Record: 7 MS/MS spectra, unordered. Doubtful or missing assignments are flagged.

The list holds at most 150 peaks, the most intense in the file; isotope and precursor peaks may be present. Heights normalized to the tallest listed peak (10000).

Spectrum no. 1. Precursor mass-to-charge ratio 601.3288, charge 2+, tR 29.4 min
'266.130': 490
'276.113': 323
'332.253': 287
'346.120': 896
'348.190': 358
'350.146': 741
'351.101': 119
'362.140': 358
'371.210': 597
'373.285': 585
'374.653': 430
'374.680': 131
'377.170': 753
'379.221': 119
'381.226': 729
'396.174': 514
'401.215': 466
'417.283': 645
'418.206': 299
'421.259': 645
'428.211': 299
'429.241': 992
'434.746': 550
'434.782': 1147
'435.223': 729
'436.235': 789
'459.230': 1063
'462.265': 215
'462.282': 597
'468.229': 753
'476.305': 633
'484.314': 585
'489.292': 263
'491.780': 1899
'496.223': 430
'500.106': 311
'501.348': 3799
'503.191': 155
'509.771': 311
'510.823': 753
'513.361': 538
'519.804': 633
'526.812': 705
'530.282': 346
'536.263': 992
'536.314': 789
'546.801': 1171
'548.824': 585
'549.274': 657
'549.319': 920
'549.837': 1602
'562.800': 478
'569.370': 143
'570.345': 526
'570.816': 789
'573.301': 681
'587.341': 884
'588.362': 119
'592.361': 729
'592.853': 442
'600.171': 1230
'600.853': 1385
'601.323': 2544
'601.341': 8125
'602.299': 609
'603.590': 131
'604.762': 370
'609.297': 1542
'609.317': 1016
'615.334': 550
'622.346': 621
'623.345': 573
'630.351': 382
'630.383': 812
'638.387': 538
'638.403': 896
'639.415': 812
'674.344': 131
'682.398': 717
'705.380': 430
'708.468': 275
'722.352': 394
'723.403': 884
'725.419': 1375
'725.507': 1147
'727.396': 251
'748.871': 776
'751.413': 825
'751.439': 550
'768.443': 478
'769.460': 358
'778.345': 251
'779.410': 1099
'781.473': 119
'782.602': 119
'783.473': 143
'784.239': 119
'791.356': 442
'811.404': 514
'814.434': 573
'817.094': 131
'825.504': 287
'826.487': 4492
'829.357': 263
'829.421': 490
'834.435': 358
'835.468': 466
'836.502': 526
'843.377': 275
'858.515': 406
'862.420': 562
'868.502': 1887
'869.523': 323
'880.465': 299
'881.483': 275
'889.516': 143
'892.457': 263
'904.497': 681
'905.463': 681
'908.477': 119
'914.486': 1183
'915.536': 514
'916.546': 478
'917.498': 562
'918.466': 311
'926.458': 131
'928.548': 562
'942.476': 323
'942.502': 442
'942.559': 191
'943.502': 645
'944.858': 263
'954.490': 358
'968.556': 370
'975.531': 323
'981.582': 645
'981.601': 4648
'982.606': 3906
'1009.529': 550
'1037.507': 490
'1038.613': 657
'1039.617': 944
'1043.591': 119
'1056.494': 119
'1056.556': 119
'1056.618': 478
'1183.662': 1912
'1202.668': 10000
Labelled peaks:
parent 2+ 601.341
y4 501.348
y7 868.502
a8 914.486
y5 638.403
b4 435.223
y9 1038.613
y8 981.582
y9 2+ 519.804
y3 373.285
y4-NH3 484.314
y7 2+ 434.746
b8 942.476
Plausible peptides: {"YGLTEHQLLK": "leaning, 75%"}

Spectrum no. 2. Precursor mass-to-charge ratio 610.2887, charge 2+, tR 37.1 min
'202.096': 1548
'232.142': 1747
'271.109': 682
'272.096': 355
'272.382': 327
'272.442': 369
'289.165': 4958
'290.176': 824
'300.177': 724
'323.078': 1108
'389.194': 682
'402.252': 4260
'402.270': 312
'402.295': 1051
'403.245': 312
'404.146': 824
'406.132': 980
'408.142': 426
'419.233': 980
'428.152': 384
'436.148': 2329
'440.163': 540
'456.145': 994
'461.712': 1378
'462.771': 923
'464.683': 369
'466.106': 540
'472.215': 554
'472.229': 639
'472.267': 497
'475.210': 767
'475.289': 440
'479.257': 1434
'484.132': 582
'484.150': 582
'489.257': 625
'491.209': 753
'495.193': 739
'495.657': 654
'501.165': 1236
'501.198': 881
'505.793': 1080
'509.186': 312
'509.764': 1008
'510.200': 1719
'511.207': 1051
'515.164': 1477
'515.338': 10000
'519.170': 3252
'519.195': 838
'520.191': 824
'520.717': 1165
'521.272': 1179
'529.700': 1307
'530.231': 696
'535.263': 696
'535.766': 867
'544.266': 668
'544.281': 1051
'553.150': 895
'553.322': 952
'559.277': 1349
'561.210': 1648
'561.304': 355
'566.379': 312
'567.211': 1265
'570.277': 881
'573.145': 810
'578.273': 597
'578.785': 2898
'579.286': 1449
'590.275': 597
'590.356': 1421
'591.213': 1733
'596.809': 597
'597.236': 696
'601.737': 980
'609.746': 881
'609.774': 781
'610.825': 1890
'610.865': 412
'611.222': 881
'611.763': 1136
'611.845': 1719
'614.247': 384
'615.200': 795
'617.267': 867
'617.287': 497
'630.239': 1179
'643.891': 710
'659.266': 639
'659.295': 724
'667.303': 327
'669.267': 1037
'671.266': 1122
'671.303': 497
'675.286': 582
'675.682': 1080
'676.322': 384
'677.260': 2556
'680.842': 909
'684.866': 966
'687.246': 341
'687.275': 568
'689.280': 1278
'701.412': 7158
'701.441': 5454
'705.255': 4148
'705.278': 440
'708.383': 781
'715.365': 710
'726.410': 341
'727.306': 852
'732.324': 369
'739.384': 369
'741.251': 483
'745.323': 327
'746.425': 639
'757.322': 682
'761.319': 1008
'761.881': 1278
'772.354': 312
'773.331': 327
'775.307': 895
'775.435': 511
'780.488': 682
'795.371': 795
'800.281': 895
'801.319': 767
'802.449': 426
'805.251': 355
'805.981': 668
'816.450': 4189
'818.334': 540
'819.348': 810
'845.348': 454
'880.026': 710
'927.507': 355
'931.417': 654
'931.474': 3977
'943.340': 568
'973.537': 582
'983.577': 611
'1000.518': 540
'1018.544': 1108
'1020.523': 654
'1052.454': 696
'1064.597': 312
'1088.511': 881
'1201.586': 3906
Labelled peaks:
y5 515.338
y6 701.412
y3 289.165
y4 402.252
y7 816.450
b6 705.255
y8 931.474
b5 519.170
a6 677.260
y2 232.142
b5-H2O 501.165
y9 2+ 509.764
y10-NH3 1088.511
b4 404.146
internal-DDWL 530.231
b3-H2O 271.109
y10-H2O 2+ 544.266
b8 931.417
b7 818.334
b6-H2O 687.246
Plausible peptides: {"[Carbamidomethyl]-GSSDDWLIGGR": "leaning, 70%"}

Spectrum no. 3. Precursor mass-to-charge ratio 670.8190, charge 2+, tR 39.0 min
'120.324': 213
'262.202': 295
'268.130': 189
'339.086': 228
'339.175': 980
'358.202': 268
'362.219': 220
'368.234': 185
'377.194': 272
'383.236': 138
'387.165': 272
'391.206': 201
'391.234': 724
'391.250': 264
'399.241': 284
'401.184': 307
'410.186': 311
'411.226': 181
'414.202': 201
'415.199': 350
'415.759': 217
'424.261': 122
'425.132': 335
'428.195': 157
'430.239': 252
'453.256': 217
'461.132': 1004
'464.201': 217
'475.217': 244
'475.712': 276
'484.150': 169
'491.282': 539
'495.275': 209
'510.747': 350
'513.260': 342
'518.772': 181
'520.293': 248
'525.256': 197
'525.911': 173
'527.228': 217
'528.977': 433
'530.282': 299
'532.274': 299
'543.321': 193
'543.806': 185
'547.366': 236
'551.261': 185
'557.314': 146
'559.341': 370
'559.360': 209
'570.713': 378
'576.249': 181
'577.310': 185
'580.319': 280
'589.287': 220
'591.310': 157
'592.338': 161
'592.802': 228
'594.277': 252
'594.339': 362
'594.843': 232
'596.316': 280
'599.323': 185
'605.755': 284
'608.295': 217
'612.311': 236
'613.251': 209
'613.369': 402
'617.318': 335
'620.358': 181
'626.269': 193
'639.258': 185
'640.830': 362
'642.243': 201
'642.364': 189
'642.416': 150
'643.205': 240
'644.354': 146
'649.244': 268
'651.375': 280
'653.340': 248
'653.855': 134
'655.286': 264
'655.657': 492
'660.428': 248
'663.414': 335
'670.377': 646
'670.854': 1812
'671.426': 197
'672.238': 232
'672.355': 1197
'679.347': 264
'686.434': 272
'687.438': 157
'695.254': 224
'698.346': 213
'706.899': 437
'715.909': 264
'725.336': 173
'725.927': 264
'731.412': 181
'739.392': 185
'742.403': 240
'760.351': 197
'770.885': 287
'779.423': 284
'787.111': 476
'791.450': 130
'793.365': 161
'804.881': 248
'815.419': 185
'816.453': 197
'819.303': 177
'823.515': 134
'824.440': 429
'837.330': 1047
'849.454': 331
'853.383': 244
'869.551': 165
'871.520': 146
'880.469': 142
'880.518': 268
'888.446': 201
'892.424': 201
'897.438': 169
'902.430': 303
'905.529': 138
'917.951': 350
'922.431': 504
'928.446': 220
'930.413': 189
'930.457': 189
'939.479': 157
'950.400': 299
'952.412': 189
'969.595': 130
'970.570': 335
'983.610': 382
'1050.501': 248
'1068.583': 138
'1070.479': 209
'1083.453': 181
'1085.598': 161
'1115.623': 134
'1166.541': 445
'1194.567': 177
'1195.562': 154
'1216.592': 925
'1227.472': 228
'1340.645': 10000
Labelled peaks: -
Plausible peptides: no reliable match

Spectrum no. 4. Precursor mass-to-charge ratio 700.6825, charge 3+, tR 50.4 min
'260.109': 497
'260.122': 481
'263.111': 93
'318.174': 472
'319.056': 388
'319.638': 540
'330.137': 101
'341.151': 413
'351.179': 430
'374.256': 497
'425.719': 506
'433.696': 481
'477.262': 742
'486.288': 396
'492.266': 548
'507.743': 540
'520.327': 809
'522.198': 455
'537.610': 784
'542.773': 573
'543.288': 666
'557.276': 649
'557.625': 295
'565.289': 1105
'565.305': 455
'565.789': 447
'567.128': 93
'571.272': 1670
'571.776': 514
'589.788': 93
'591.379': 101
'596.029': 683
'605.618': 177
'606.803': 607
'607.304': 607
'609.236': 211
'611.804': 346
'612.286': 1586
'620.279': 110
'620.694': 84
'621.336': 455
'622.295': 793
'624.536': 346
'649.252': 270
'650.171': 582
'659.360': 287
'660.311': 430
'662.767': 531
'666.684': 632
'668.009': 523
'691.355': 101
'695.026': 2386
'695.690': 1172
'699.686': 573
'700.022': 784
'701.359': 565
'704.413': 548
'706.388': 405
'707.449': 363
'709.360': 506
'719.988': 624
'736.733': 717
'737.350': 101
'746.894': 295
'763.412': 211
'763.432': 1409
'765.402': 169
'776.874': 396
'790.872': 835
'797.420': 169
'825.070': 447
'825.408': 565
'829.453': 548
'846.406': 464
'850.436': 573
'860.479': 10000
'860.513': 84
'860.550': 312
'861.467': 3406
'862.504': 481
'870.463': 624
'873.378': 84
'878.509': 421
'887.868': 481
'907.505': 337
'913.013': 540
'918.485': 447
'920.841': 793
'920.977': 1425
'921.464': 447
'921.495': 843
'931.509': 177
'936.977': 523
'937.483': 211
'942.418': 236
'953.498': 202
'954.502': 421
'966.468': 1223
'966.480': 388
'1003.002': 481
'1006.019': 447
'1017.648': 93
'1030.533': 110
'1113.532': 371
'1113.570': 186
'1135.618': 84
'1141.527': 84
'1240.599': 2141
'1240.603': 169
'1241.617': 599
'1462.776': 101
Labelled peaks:
y8 860.479
parent-NH3 3+ 695.026
b10 1240.599
b10-NH3 2+ 612.286
y16 2+ 920.977
b14 2+ 790.872
y4 520.327
b7 850.436
b5 2+ 319.638
b7 2+ 425.719
b2 260.109
b11-H2O 2+ 660.311
y6 706.388
b10-H2O 2+ 611.804
y7 763.412
b6 737.350
y13 1462.776
y10 1135.618
Plausible peptides: {"VC[Carbamidomethyl]PSH[Carbamidomethyl]VLDFQPGDAFVVR": "tentative, 40%"}

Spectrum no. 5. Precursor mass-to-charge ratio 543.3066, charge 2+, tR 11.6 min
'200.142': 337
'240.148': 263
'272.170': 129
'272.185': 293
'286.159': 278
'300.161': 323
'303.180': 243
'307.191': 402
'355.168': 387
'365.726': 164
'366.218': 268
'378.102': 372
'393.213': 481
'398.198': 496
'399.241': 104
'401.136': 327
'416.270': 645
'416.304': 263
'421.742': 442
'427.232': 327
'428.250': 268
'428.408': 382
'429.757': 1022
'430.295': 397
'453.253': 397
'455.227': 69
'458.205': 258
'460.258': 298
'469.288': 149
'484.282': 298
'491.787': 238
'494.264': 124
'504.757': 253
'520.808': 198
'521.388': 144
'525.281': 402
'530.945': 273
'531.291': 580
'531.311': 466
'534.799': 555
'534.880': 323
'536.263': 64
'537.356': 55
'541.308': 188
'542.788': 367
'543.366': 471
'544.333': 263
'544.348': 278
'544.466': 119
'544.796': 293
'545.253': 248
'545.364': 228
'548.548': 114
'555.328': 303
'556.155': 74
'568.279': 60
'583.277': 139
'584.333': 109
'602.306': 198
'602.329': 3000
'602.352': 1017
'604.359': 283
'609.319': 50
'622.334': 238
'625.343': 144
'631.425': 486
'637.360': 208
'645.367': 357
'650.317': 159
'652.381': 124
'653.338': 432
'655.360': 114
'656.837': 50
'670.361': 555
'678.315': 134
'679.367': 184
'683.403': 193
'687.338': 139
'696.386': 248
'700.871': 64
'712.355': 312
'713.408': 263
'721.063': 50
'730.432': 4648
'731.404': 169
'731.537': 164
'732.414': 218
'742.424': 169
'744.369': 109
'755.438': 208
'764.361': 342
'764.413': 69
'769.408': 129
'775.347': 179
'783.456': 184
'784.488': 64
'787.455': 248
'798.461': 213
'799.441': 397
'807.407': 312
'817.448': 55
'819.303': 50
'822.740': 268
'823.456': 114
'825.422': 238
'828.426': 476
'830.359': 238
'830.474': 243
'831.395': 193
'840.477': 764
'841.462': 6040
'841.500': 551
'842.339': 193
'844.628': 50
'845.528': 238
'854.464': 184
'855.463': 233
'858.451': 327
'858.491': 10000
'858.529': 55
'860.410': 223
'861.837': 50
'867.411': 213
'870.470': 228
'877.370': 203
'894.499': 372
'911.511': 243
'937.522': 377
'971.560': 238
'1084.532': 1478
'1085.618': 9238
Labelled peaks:
y7 858.491
parent 1085.618
y7-NH3 841.462
y6 730.432
y5 602.329
y7-H2O 840.477
y3 416.270
y4 531.291
parent-NH3 2+ 534.799
b6 670.361
b6-NH3 653.338
a2 200.142
b5 555.328
b4 484.282
internal-KADI 428.250
y6-NH3 713.408
y2 303.180
b8 911.511
y8 971.560
b7 783.456
y3-NH3 399.241
Plausible peptides: {"[Carbamidomethyl]-GIQKADIQR": "tentative, 40%"}

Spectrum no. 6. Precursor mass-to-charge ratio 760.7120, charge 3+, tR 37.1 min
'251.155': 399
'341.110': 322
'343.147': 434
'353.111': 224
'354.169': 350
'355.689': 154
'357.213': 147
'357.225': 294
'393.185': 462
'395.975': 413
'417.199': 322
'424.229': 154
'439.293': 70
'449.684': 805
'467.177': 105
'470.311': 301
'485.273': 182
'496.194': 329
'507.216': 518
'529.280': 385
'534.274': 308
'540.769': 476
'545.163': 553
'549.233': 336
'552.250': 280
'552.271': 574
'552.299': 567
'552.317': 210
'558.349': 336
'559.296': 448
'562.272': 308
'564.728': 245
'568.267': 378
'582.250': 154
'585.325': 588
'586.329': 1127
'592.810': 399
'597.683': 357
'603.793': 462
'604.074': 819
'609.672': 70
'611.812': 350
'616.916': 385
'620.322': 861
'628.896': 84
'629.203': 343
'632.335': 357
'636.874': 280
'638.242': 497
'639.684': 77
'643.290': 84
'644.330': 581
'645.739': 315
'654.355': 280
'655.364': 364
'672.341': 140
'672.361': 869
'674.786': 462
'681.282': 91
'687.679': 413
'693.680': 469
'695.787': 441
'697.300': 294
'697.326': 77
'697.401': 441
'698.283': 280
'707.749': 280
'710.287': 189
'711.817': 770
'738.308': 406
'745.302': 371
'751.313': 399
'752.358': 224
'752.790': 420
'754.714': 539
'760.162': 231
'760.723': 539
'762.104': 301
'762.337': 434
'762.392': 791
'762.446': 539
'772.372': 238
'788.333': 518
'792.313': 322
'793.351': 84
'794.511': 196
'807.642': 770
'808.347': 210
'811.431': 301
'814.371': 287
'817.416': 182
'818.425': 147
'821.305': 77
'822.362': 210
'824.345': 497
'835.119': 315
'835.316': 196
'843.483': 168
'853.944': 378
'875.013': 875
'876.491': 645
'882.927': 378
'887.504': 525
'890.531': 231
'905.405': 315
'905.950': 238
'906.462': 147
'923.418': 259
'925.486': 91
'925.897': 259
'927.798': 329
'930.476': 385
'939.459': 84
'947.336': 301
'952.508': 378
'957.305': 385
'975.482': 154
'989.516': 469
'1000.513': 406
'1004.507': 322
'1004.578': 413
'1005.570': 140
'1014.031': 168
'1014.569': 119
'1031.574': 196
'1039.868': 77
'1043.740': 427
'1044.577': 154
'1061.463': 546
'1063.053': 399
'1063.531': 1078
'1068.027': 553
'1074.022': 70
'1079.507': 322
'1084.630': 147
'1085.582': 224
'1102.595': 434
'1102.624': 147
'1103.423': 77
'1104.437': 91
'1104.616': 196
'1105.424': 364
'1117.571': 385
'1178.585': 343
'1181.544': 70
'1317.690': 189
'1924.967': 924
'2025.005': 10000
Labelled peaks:
y18 2025.005
b6 672.361
y8 876.491
b5 585.325
b9-H2O 1061.463
parent-H2O 3+ 754.714
parent 3+ 760.723
y7 762.446
internal-YEDV 507.216
y10 1102.595
y11-NH3 2+ 592.810
b10 1178.585
y18-NH3 2+ 1004.507
b9 1079.507
b4 470.311
b6-H2O 654.355
y16 2+ 905.950
y10-NH3 1085.582
b7-H2O 817.416
b3 357.213
b7-H2O iso1 818.425
Plausible peptides: {"[Carbamidomethyl]-VVTIDSYEDVPENSEASLKK": "doubtful, 35%"}

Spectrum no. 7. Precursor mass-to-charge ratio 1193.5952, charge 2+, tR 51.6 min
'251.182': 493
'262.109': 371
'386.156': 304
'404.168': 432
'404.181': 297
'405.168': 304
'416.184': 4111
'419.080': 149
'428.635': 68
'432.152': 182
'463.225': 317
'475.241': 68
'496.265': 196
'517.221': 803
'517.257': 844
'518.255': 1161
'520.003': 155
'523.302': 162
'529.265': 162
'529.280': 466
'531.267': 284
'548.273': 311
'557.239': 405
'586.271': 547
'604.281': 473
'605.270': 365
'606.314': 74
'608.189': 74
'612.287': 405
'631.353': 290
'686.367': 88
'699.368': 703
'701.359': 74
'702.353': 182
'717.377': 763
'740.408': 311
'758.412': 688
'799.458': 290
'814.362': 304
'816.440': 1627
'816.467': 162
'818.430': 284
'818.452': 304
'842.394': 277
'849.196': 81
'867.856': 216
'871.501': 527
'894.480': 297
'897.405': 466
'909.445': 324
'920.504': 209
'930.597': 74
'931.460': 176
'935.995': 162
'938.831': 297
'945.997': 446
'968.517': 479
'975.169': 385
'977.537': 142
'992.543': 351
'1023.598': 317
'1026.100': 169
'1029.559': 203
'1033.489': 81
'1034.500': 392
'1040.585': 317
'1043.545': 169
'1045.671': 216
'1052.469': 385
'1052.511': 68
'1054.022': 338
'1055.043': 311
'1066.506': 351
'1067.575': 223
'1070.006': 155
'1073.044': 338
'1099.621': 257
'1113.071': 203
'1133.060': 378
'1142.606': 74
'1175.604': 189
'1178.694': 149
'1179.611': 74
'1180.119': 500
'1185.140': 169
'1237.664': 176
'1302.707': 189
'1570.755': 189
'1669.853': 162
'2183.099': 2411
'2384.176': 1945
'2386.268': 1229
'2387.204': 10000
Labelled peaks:
y4 416.184
b7 816.440
b4 517.257
b6 717.377
b6-H2O 699.368
y7 758.412
b5-H2O 586.271
y8 871.501
b5 604.281
b3 404.168
y2 262.109
y7-H2O 740.408
b3-H2O 386.156
y10 1099.621
y15 1570.755
b8 931.460
y5 529.265
y16 1669.853
Plausible peptides: {"[Carbamidomethyl]-VSC[Carbamidomethyl]LSIVDPGDSDIIKTLPGDQ": "tentative, 40%"}

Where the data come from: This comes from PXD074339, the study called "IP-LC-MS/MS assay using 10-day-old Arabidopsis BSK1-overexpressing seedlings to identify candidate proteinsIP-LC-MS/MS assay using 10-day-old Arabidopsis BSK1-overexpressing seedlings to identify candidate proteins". organism=Arabidopsis thaliana. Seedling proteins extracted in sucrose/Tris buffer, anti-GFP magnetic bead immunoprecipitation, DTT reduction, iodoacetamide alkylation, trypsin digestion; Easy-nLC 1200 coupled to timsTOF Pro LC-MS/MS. Protein digestion was performed with trypsin. Spectra from timsTOF Pro, fragmentation method CID.